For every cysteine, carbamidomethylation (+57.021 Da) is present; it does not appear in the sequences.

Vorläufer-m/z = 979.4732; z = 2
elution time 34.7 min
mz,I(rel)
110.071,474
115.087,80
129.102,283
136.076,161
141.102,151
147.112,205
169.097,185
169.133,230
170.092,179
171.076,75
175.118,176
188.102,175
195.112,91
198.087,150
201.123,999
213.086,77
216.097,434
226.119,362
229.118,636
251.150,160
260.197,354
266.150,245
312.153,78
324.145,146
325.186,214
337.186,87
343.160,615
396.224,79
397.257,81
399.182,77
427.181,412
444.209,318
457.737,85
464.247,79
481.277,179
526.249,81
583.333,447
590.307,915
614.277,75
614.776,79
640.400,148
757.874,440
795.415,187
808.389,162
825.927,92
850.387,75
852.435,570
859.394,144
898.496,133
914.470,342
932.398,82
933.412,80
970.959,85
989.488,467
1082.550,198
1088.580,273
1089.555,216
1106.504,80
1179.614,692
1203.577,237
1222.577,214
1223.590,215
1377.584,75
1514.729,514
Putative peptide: DINTPDVDVHGPDWHLK
Probability correct: 99%
Molecular formula: C87H128N24O28
Calculated mass: 1956.9330 Da
Cleavages seen: 12 of 16
Source protein: Neuroblast differentiation-associated protein AHNAK (AHNAK, Q09666)
Species: Homo sapiens
Neutral mass: 1956.932 Da
Peak annotations: immonium H at 110.07, y1-H2O at 129.10, y1 at 147.11, int NT-CO at 188.10, int NT-H2O at 198.09, a2 at 201.12, int PD at 213.09, int NT at 216.10, b2 at 229.12, int HL at 251.15, y2 at 260.20, int PDV at 312.15, int WH at 324.15, b3 at 343.16, y3 at 397.26, b4-NH3 at 427.18, b4 at 444.21, int PDVDV at 526.25, y4 at 583.33, y13(2+) at 757.87, y6 at 795.42, y14(2+) at 808.39, y7 at 852.44, prec-NH3(2+) at 970.96, y8 at 989.49, y9 at 1088.58, b10 at 1106.50, y10 at 1203.58, y13 at 1514.73

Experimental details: Species sampled: Homo sapiens. Recorded for this sample: run type: fraction series; strain: HCCLM3; material: cells; health: hepatocellular carcinoma; method: Q Exactive, data-dependent LC-MS/MS. Fragmentation = HCD.